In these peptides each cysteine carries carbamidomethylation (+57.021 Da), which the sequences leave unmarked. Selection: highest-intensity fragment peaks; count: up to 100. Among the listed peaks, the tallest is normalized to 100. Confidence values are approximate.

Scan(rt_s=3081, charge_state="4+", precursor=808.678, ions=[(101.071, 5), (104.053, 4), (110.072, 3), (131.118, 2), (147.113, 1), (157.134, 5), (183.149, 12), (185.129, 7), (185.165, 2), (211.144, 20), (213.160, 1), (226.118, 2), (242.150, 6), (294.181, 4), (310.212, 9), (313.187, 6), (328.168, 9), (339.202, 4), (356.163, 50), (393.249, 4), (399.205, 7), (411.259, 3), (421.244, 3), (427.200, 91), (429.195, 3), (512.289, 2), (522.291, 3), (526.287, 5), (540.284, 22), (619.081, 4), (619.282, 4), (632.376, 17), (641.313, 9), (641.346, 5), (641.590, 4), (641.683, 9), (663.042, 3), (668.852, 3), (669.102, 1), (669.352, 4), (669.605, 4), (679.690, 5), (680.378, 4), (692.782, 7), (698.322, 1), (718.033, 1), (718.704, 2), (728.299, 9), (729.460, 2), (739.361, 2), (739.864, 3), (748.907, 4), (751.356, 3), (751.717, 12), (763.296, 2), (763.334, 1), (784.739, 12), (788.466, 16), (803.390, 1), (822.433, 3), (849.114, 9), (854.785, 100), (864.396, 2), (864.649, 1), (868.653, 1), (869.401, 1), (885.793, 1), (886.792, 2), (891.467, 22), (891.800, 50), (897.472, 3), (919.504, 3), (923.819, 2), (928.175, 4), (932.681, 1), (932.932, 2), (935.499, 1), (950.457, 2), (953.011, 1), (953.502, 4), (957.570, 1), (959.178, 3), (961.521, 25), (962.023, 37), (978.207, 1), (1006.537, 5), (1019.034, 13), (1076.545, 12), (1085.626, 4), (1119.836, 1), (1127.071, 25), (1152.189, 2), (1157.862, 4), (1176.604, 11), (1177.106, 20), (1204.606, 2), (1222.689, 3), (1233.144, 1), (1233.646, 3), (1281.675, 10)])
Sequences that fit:
#1 PM[Oxidation]IALQPLVTDDPTQVHHHQEVILVQTR (highly likely)
Intensity explained: 45%
Cleavages seen: 14 of 27
Species: Homo sapiens
Observed mass: 3230.683 Da
Assigned peaks:
ion	m/z
imm(Q)	101.071
imm(M)	104.053
imm(H)	110.072
b3-64	294.181
internal PLV	310.212
internal ALQ	313.187
internal LQP	339.202
internal PLVT	411.259
internal PLVTD	526.287
internal PLVTDD	641.313
y16^3	641.346
y16^3 M+1	641.683
y17^3	679.690
y11^2	680.378
y18^3	718.033
y6	729.460
y12^2	748.907
y19^3	751.717
y20^3	784.739
y21^3	822.433
y22^3	854.785
y23^3	897.472
y16-17^2	953.011
y8	957.570
y16^2	961.521
y16^2 M+1	962.023
y17^2	1019.034
y18^2	1076.545
y9	1085.626
y19^2	1127.071
y20^2	1176.604
y20^2 M+1	1177.106
y10	1222.689
y21^2	1233.144
y21^2 M+1	1233.646
y22^2	1281.675

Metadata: Taxon: Homo sapiens. Sample conditions: strain: U2OS; material: cells; extract: SUMO-modified peptides enriched; method: Q Exactive HF, fractionated; fraction: fraction 5. Fragmentation = HCD.